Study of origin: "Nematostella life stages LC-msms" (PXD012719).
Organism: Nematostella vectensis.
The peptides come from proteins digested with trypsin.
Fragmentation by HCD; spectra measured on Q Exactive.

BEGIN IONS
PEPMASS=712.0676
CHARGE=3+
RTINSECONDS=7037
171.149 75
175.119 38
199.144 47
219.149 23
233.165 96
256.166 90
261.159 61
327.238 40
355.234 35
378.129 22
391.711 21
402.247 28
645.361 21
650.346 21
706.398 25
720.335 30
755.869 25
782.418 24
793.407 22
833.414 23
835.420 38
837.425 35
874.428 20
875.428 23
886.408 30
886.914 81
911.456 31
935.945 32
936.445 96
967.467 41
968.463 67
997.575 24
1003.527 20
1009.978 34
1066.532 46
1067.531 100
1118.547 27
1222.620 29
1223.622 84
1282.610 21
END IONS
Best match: KASQQVLLELLEHELVER
Estimated confidence: 90%
Modified residues: none; Monoisotopic mass: 2133.1794 Da; Intensity explained: 11%; Backbone bonds with an ion: 5 of 17; Species: Nematostella vectensis; Residues whose order the peaks leave open: K1-E9, E14-E17
Annotation: 175.119 y1, 391.711 y6(2+), 645.361 y5, 706.398 prec-17(3+), 782.418 y6, 911.456 y7, 997.575 b9